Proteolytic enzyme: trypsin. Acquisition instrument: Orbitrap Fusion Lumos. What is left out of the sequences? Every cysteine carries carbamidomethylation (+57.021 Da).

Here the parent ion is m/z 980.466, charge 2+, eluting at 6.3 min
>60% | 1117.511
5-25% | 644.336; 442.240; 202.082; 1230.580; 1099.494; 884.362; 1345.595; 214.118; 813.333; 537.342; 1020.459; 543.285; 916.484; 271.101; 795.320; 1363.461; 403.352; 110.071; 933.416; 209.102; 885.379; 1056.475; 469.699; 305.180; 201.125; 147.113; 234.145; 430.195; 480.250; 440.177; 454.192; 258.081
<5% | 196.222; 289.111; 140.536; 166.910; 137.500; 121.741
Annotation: 147.113: y1 +K | 234.145: y2 +S | 305.180: y3 +A | 442.240: y4 +H | 543.285: y5 +T | 644.336: y6 +T | 1020.459: y10 | 1117.511: y11 +P | 214.118: b2 +VN | 1099.494: y11-H2O | 201.125: SL internal | 202.082: NS internal | 209.102: HA internal | 430.195: NSLD internal | 110.071: immonium H
Peptide candidates: {"VNSNSLDLPSSSDTTHASK": "secure"}
Mods: none
Formula: C79H130N24O34
Monoisotopic mass: 1958.9181 Da
Cleavages seen: 9 of 18